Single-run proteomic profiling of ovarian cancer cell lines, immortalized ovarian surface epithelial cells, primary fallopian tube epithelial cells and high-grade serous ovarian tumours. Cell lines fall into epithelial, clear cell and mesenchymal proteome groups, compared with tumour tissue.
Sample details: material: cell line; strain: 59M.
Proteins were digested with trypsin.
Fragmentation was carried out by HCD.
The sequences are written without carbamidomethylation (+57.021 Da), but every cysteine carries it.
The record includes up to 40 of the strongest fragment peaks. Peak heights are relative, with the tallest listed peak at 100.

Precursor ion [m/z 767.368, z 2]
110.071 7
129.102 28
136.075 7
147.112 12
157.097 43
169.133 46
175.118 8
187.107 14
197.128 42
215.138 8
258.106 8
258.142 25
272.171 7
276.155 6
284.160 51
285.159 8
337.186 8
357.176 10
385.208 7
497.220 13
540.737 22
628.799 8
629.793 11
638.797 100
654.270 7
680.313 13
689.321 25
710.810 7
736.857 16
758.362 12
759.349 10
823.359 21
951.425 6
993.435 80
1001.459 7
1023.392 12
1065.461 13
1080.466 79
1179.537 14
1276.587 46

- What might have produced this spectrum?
  (+43.01)-LTPVSPESSSTEEK
Conf.: very high

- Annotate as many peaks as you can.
  a1 at 129.102; y1 at 147.112; b1 at 157.097; int(PV-CO) at 169.133; int(VS) at 187.107; int(PV) at 197.128; b2 at 258.142; y2 at 276.155; int(PVS) at 284.160; b3-H2O at 337.186; int(TPVS) at 385.208; y9 2+ at 497.220; y10 2+ at 540.737; y12-H2O 2+ at 629.793; y12 2+ at 638.797; y6 at 680.313; y13 2+ at 689.321; parent-H2O 2+ at 758.362; y9 at 993.435; y10 at 1080.466; y11 at 1179.537; y12 at 1276.587

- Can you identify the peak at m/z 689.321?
  The peak at m/z 689.321 is the ion y13 2+, which here means the last 13 residues (TPVSPESSSTEEK), charge 2+.